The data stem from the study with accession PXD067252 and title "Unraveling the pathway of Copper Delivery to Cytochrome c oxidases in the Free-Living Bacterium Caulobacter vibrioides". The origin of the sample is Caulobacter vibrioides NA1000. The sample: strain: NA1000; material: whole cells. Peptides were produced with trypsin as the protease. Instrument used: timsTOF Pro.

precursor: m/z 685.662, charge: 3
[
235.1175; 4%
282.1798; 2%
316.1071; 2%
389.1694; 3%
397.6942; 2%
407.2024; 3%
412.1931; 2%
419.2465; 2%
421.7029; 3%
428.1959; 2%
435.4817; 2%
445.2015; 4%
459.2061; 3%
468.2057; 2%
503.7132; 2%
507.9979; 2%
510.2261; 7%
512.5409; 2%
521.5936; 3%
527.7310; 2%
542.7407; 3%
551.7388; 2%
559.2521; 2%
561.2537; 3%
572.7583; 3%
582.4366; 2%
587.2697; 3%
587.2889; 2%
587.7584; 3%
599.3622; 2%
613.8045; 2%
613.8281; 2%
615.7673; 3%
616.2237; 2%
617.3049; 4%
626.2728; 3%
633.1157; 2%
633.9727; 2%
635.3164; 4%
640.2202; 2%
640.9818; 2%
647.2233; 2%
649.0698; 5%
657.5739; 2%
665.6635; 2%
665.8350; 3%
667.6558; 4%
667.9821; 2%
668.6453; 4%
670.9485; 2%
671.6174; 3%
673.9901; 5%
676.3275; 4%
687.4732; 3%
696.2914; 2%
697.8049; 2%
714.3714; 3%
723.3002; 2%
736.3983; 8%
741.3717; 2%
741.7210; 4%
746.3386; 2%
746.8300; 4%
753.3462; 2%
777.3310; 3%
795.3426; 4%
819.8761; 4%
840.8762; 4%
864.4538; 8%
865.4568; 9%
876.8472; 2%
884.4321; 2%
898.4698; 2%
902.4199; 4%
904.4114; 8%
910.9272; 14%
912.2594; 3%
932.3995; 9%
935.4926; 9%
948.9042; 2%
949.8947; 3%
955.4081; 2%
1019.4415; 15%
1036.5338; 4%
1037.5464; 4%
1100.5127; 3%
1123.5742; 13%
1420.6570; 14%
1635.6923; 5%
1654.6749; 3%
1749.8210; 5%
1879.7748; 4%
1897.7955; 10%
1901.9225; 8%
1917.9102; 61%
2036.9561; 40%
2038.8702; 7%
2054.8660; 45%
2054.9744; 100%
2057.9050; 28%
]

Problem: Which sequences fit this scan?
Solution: {"HPAITDC[Carbamidomethyl]HSTAGAGDYLLR": "99%"}

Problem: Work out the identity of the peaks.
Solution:
* 235.1175 = b2
* 282.1798 = internal PAI
* 389.1694 = b7-H2O++
* 419.2465 = b4
* 510.2261 = b9++
* 551.7388 = b10-H2O++
* 587.2697 = b11-H2O++
* 615.7673 = b12-H2O++
* 617.3049 = b6-H2O
* 635.3164 = b6
* 736.3983 = y6
* 777.3310 = b7-H2O
* 795.3426 = b7
* 864.4538 = y8
* 865.4568 = y8 13C
* 902.4199 = y17-NH3++
* 904.4114 = a8
* 910.9272 = y17++
* 932.3995 = b8
* 935.4926 = y9
* 1019.4415 = b9
* 1036.5338 = y10
* 1037.5464 = y10 13C
* 1123.5742 = y11
* 1420.6570 = y13
* 1654.6749 = b16
* 1749.8210 = y16
* 1917.9102 = y18
* 2054.9744 = parent

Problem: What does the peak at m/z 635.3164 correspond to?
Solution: At m/z 635.3164 the ion is b6, which denotes the first 6 residues (HPAITD), charge 1+.

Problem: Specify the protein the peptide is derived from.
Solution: AsnC-family transcriptional regulator (CCNA_02981, A0A0H3CB46), residues 89 to 107.